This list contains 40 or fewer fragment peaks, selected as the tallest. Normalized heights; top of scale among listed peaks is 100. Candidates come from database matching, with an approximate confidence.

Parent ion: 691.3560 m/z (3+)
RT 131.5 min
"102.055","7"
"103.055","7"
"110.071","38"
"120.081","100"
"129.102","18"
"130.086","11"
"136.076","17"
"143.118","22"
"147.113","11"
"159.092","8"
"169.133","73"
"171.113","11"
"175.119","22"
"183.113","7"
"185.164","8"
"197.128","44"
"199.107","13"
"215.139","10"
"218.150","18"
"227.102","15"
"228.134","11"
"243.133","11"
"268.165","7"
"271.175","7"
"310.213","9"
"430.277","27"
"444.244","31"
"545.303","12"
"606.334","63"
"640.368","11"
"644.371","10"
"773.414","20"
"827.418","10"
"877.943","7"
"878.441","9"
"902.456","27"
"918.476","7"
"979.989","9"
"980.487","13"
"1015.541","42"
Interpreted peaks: y(1) = 147.113; y(2) = 218.150; y(4) = 444.244; y(6) = 640.368; y(8) = 918.476; y(14) 2+ = 827.418; y(15) 2+ = 877.943; y(17) 2+ = 979.989; b(2) = 171.113; y(1)-H2O = 129.102; y(1)-NH3 = 130.086; a(2) = 143.118; immonium E = 102.055; immonium H = 110.071; immonium F = 120.081; y(15) 2+ 13C = 878.441; y(17) 2+ 13C = 980.487
Potential peptides:
* LGFTLNEEHIFMPVPEAK - very high, 99%
Formula: C96H146N22O27S
Monoisotopic mass: 2071.0448 Da
Precursor mass error: +0.6 ppm
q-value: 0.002
Order not shown by the fragments: L5-I10, F11-M12, P13-V14, P15-E16
Likely co-fragmented peptide: GIPVLEEVDAALR (2+, m/z 691.39): y(1) = 175.119; b(3) = 268.165; y(4) = 430.277; y(5) = 545.303; y(6) = 644.371; y(7) = 773.414; y(8) = 902.456; y(9) = 1015.541

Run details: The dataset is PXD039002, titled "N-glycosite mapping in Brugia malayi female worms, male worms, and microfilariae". Sample from Brugia malayi. Sample conditions: material: microfilariae; time: microfilariae; treatment: PNGase F deglycosylation in 18O water; extract: total tryptic peptides (no enrichment). Cleavage enzyme: trypsin. The peptide ions were fragmented by HCD; the mass spectrometer was Q Exactive.